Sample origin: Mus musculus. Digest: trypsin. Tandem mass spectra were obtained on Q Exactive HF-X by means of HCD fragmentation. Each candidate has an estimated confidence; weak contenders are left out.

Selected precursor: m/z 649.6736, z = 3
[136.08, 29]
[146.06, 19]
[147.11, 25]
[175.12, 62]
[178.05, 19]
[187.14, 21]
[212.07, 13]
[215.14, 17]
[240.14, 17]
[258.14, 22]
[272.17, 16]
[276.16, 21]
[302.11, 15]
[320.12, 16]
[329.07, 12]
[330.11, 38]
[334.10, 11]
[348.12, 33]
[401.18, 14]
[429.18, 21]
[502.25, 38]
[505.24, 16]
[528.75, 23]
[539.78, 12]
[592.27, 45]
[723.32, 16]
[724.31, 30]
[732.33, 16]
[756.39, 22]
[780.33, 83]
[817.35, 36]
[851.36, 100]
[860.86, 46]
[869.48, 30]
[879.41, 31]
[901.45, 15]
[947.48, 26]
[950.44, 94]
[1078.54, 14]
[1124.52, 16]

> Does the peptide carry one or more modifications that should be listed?
No, nothing to report.

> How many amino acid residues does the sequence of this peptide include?
Its length is 16 residues.

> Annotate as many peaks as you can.
147.11: y1
276.16: y2
502.25: y4
879.41: y7
950.44: y8
1078.54: y9
539.78: y9++
756.39: b6
869.48: b7
258.14: y2-H2O
901.45: y15-NH3++
240.14: b2-NH3

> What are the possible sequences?
  KQQEELLKAFETPEEK (prob. 0.99)

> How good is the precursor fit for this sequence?
The expected m/z is 649.6738, making the error -0.4 ppm.

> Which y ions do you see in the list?
y1, y2, y4, y7, y8 and y9.

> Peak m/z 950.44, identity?
The identity of the m/z 950.44 peak is y8: the last 8 residues (AFETPEEK), charge 1+.